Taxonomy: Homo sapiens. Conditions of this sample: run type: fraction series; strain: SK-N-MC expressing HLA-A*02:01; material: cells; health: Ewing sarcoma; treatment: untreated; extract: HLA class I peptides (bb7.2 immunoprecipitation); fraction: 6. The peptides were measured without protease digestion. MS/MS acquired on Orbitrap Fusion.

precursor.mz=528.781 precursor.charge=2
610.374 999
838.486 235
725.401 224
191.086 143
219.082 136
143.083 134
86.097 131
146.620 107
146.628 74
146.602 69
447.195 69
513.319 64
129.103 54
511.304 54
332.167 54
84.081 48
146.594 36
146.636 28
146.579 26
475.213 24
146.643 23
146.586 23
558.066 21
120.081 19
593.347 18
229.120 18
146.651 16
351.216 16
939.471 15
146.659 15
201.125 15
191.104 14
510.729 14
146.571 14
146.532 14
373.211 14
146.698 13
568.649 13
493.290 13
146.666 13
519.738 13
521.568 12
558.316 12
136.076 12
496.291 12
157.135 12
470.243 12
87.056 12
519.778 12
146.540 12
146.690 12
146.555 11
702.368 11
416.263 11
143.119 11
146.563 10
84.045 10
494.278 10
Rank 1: SMIDPPRAAV (confidence 99%)
Calculated monoisotopic mass: 1055.5434 Da
Bond coverage: 6 of 9
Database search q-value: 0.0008
Order taken from the database: S1-M2, R7-A9
Peak assignments: 86.097 [imm(L/I)]; 143.083 [internal AA]; 191.086 [a2+]; 201.125 [internal ID-CO]; 219.082 [b2+]; 229.120 [internal ID]; 332.167 [b3+]; 351.216 [internal PPR]; 416.263 [y4+]; 447.195 [b4+]; 470.243 [b9++]; 493.290 [internal PPRAA]; 496.291 [y5-NH3+]; 513.319 [y5+]; 519.778 [prec-H2O++]; 593.347 [y6-NH3+]; 610.374 [y6+]; 725.401 [y7+]; 838.486 [y8+]